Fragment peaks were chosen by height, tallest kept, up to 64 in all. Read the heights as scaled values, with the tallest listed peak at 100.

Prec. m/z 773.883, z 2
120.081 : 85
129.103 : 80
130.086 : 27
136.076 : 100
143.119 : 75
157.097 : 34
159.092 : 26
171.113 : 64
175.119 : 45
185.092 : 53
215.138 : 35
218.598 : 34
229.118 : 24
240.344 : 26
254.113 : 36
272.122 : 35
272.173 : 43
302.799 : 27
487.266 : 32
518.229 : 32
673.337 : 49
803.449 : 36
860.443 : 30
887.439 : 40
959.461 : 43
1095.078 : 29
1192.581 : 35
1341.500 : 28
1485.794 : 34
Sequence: AVSPSFADVWSQPR (secure, 99%)
Modifications: none
Cleavages seen: 7 of 13
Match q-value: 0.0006
Observed mass: 1545.751 Da
Order taken from the database: A1-V2, S3-P4, S5-A7, D8-V9, S11-Q12
Peaks accounted for: imm F (120.081), a2 (143.119), imm W (159.092), b2 (171.113), y1 (175.119), int(SPS-H2O) (254.113), int(SPS) (272.122), y2 (272.173), y4 (487.266), int(PSFAD) (518.229), y5 (673.337), y7 (887.439), y10 (1192.581)

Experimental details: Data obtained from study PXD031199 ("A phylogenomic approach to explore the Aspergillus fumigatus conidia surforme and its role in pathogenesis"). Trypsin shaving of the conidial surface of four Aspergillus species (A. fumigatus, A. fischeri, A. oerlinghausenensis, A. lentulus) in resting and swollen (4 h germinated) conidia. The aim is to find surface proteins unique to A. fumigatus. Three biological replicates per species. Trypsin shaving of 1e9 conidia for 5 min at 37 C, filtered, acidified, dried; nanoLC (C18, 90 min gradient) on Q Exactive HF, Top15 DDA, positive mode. Sample details: material: conidial surface peptides (trypsin shaving); medium: potato dextrose agar. Proteins were digested with trypsin. Measured on Q Exactive HF.